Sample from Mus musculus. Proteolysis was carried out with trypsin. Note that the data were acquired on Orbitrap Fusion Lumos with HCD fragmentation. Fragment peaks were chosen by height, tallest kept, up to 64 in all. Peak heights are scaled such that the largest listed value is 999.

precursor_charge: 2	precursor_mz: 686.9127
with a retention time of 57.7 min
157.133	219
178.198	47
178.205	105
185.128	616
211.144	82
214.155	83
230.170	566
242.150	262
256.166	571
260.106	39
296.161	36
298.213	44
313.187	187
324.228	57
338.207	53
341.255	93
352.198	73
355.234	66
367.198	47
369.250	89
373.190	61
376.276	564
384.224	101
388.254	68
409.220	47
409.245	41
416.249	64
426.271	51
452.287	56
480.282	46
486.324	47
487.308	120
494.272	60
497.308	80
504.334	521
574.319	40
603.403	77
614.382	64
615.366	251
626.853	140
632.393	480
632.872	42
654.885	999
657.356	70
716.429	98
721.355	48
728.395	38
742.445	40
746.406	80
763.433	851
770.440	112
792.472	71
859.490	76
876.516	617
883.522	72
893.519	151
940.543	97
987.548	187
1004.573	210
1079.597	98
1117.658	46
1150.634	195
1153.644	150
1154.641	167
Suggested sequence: LAALQLMQQK(tmt)
How sure: 0.99
Alternative assignments: none in contention
Calculated mass: 1371.8111 Da
Backbone bonds with an ion: 8 of 9
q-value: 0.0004
Species: Mus musculus
Neutral mass: 1371.811 Da
Residues whose order the peaks leave open: L1-A2
Peak assignments:
m/z 376.276: y1
m/z 504.334: y2
m/z 632.393: y3
m/z 763.433: y4
m/z 876.516: y5
m/z 1004.573: y6
m/z 1117.658: y7
m/z 185.128: b2
m/z 256.166: b3
m/z 369.250: b4
m/z 497.308: b5
m/z 486.324: y2-H2O
m/z 487.308: y2-NH3
m/z 614.382: y3-H2O
m/z 615.366: y3-NH3
m/z 746.406: y4-NH3
m/z 859.490: y5-NH3
m/z 987.548: y6-NH3
m/z 480.282: b5-NH3
m/z 157.133: a2
m/z 341.255: a4
m/z 214.155: internal-LQ-CO
m/z 242.150: internal-LQ
m/z 260.106: internal-MQ
m/z 313.187: internal-ALQ
m/z 355.234: internal-LQL
m/z 373.190: internal-QLM
m/z 384.224: internal-AALQ
m/z 426.271: internal-ALQL
m/z 230.170: whole tag